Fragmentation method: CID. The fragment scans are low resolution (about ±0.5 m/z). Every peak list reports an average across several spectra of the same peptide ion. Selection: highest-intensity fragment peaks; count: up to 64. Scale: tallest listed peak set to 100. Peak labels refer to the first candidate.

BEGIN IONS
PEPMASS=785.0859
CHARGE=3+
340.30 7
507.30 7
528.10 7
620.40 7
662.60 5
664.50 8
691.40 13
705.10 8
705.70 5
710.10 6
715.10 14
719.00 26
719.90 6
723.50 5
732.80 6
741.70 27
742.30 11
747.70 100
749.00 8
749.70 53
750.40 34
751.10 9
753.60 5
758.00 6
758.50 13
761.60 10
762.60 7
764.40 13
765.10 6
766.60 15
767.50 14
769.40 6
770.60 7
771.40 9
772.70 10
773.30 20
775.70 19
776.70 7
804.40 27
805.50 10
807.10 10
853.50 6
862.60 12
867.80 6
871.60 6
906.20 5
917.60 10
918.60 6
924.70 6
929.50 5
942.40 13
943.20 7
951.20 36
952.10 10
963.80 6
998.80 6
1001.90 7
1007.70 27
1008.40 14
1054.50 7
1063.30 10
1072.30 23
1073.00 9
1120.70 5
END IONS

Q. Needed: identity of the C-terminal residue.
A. K (lysine).

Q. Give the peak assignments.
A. 340.30 = b3; 507.30 = y5; 620.40 = y6; 664.50 = y13++; 691.40 = y7; 715.10 = y14++; 719.00 = b13++; 747.70 = y21+++; 750.40 = y15++; 766.60 = b14-H2O++; 775.70 = b14++; 804.40 = y8; 805.50 = y8 isotope; 807.10 = y16++; 917.60 = y9; 918.60 = y9 isotope; 951.20 = y18++; 1007.70 = y19++; 1008.40 = b9-H2O; 1054.50 = y10; 1063.30 = y20-H2O++; 1072.30 = y20++; 1120.70 = y21++

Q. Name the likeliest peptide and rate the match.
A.
#1 LPEIC[+57.0215]QLATGTDHIIALTTTGK: 0.99